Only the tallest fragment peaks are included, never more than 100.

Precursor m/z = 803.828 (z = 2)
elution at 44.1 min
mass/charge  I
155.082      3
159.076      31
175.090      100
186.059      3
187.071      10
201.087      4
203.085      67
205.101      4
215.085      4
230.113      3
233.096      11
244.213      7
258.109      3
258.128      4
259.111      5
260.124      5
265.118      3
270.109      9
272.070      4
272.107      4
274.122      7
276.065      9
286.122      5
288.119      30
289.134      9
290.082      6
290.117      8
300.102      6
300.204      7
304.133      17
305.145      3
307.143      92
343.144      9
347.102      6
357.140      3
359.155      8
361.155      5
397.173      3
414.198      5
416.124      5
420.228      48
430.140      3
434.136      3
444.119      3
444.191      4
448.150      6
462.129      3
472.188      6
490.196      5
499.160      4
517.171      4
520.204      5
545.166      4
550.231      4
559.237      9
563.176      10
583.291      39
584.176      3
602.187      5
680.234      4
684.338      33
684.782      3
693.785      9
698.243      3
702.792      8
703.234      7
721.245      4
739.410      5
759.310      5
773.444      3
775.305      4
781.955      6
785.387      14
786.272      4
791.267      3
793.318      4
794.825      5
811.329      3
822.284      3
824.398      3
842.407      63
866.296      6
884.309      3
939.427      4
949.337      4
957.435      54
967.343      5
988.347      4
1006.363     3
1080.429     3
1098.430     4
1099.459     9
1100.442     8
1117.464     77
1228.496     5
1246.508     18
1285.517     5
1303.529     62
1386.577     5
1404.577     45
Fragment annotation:
ion	m/z
y2	307.143
y3	420.228
y4	583.291
y5	684.338
y6	785.387
y7	842.407
y8	957.435
y9	1117.464
y9++	559.237
y10	1246.508
y11	1303.529
y12	1404.577
y12++	702.792
b2	203.085
b3	304.133
b4	361.155
b5	490.196
y2-H2O	289.134
y2-NH3	290.117
y7-H2O	824.398
y8-H2O	939.427
y9-H2O	1099.459
y9-NH3	1100.442
y9-H2O++	550.231
y10-H2O	1228.496
y11-H2O	1285.517
y12-H2O	1386.577
y12-H2O++	693.785
y13-H2O++	759.310
b3-H2O	286.122
b4-H2O	343.144
b5-H2O	472.188
b10-H2O	1006.363
a2	175.090
precursor-H2O++	794.825
int. TG	159.076
int. GE	187.071
int. MT-CO	205.101
int. MT-H2O	215.085
int. MT	233.096
int. GTT	260.124
int. TY	265.118
int. TGE-H2O	270.109
int. EC[+57.0215]-H2O	272.070
int. LC[+57.0215]	274.122
int. C[+57.0215]D	276.065
int. TGE	288.119
int. EC[+57.0215]	290.082
int. GEC[+57.0215]	347.102
int. C[+57.0215]DGT	434.136
int. TGEC[+57.0215]	448.150
int. GEC[+57.0215]D	462.129
Top hit: AMTGEC[+57.0215]DGTTYLC[+57.0215]K (firm)
Formula: C64H103N17O25S3 | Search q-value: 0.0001 | Precursor neutral mass: 1605.641 Da | Order not shown by the fragments: A1-M2, C13-K14

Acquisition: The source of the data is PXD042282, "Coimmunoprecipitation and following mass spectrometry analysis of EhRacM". The sample was taken from Entamoeba histolytica HM-1:IMSS. Experimental condition: strain: HM-1:IMSS; material: trophozoites; genotype: empty vector (pEhEx-HA mock); treatment: DSP crosslinking; medium: BIS medium; extract: anti-HA co-immunoprecipitation eluate. Digestion enzyme: trypsin. The mass spectrometer used for acquisition was Orbitrap Fusion Lumos.